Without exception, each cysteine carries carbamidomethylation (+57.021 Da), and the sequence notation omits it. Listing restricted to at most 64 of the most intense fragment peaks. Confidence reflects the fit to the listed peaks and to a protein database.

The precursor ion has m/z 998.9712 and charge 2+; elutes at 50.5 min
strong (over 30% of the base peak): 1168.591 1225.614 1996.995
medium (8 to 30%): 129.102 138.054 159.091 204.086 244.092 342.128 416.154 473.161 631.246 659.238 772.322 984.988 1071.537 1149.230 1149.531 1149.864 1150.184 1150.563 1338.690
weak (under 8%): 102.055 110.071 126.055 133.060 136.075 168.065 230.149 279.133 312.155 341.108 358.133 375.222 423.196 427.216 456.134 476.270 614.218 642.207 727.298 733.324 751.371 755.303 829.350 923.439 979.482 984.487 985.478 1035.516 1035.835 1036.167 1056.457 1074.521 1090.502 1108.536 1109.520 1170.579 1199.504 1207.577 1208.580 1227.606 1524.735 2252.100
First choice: DQNDWIGPPNNNGVTKEV 99%
PTMs: none; Chemical formula: C85H129N25O31; Mass error: -0.4 ppm; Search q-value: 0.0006
Marked peaks: imm(E) (102.055), imm(W) (159.091), int(TK) (230.149), b2 (244.092), b3-NH3 (341.108), b3 (358.133), y3 (375.222), int(NDW) (416.154), int(PPNN) (423.196), b4-NH3 (456.134), b4 (473.161), y4 (476.270), a5 (631.246), b5-NH3 (642.207), b5 (659.238), b6 (772.322), b7 (829.350), y10 (1071.537), y11 (1168.591), y12-NH3 (1208.580), y12 (1225.614), y13 (1338.690)

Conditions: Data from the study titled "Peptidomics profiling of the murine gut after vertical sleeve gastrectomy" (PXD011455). Taxon: Mus musculus. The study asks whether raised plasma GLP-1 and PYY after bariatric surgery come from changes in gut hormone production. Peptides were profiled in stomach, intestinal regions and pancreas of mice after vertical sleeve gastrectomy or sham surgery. Conditions of this sample: extract: 80% acetonitrile supernatant, HLB solid phase extraction, reduced and alkylated peptides. There was no protease digestion in this experiment. Instrument of acquisition: Q Exactive.